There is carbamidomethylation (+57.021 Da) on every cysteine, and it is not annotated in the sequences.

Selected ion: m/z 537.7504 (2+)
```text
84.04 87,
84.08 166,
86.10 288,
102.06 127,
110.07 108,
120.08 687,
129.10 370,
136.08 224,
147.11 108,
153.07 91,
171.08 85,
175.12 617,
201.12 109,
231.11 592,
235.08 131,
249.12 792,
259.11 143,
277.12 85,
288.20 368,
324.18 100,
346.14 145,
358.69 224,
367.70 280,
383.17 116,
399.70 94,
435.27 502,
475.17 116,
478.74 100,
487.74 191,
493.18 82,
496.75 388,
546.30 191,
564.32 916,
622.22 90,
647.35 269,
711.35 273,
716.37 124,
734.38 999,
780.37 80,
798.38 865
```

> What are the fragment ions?
84.04 = Imm-E-H2O, 86.10 = Imm-L/I, 102.06 = a1+, 120.08 = Imm-F, 175.12 = y1+, 235.08 = internal SM(+15.99), 249.12 = a2+, 259.11 = b2-H2O+, 277.12 = b2+, 288.20 = y2+, 346.14 = b3-H2O+, 367.70 = y6-CH4SO++, 399.70 = y6++, 435.27 = y3+, 493.18 = b4-H2O+, 546.30 = y4-H2O+, 564.32 = y4+, 622.22 = b5-H2O+, 647.35 = y5-CH4SO+, 711.35 = y5+, 734.38 = y6-CH4SO+, 780.37 = y6-H2O+, 798.38 = y6+

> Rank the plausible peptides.
EFSM(+15.99)EFLR
Confidence: confident, 99%
Close rivals: none close